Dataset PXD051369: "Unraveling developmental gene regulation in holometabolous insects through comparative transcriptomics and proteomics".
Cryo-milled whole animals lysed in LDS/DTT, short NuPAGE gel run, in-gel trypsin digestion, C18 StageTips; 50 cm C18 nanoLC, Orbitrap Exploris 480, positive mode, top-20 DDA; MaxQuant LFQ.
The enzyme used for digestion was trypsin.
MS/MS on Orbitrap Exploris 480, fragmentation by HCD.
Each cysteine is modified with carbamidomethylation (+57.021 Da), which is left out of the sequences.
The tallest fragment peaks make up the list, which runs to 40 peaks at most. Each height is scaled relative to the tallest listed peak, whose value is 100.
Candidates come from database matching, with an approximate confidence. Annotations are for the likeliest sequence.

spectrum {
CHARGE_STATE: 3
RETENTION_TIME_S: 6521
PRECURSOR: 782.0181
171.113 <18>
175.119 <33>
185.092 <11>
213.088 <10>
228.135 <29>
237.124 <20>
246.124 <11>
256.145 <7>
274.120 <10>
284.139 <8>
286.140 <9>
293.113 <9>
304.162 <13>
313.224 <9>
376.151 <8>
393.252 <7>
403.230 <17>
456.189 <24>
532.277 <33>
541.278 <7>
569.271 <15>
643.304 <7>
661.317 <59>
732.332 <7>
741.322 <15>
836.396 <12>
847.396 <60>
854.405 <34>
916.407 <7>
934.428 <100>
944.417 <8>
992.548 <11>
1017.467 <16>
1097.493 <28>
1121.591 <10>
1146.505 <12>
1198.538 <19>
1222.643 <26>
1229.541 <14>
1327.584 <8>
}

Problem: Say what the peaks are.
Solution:
- y1+ +R, 175.119
- y2+ +E, 304.162
- y3+ +V, 403.230
- y4+ +E, 532.277
- y5+ +E, 661.317
- y6+ +W, 847.396
- y7+ +S, 934.428
- y8+ +Y, 1097.493
- y9+ +T, 1198.538
- y10+ +E, 1327.584
- b2+ +SP, 185.092
- b3+ +T, 286.140
- b5+ +PW, 569.271
- b7+ +GD, 741.322
- b8+ +L, 854.405
- b9+ +Y, 1017.467
- b10+ +E, 1146.505
- y5-H2O+, 643.304
- b8-H2O+, 836.396
- b11-H2O+, 1229.541
- a5+, 541.278
- int. SW-CO, 246.124
- int. PW-CO, 256.145
- int. SW, 274.120
- int. PW, 284.139
- int. YE, 293.113
- int. PWGD, 456.189
- int. PWGDLY, 732.332

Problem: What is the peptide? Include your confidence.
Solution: SPTPWGDLYETYSWEEVER (99%)

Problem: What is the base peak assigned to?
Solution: The ion observed at m/z 934.428 is y7+. It represents the last 7 residues (SWEEVER), charge 1+.

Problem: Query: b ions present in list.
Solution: b2, b3, b5, b7, b8, b9 and b10.